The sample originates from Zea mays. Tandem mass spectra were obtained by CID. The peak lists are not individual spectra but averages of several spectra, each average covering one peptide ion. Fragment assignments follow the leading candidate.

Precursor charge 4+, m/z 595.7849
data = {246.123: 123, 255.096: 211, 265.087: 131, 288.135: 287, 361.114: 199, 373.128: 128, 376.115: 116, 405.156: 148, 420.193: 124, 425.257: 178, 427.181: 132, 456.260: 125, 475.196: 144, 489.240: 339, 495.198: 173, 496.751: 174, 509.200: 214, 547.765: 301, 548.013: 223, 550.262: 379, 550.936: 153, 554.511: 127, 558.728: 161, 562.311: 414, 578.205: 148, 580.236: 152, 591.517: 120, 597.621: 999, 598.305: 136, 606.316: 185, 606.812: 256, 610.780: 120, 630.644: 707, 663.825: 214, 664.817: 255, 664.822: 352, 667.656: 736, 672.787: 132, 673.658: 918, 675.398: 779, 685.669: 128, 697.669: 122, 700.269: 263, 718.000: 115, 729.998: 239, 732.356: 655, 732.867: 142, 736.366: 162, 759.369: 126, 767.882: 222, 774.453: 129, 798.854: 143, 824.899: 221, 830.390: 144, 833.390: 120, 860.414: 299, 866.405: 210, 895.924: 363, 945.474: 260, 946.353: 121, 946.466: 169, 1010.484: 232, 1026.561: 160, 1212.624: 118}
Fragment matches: 425.257 -> y3, 562.311 -> y4, 675.398 -> y5, 774.453 -> y6, 456.260 -> y7++, 1026.561 -> y8, 606.316 -> y10++, 663.825 -> y11++, 732.356 -> y12++, 767.882 -> y13++, 1010.484 -> y18++, 759.369 -> y13-NH3++, 591.517 -> p-NH3++++, 606.812 -> y10++ isotope, 732.867 -> y12++ isotope
Proposed peptides:
- SSWEVAAN(deam)AHDGQDHVLHHIR (0.95)
Modified residues: deamidation on N8; Intensity explained: 25%